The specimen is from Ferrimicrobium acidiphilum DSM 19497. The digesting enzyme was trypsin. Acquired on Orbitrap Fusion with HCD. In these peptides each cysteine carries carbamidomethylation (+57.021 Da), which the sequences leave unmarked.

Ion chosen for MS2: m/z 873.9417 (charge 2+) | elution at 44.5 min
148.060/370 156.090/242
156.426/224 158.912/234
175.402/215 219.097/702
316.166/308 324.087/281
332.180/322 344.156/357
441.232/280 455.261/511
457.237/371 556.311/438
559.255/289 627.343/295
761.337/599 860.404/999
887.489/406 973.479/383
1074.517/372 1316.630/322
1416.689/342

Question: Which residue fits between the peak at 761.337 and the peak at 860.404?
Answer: Peak-to-peak difference 99.067; matches valine (V), residue mass 99.068.

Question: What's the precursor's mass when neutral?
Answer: Evaluating 2 × (m/z − 1.00728) gives 1745.869 Da.

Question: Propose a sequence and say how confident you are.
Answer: AMLQDMAVLTGGQVIAE
ID confidence: 0.99
Also possible: none found

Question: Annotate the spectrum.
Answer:
148.060,y1 +E
219.097,y2 +A
332.180,y3 +I
887.489,y9
316.166,b3 +AML
559.255,b5 +QD
761.337,b7 +MA
860.404,b8 +V
973.479,b9 +L
1074.517,b10 +T
1316.630,b13 +GGQ
344.156,int TGGQ

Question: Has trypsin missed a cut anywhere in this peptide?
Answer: It has none.

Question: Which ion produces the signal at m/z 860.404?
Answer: The ion b8 accounts for m/z 860.404: the first 8 residues (AMLQDMAV), charge 1+.

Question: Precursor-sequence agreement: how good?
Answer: Taking 873.9419 as the calculated m/z, the error equals -0.2 ppm.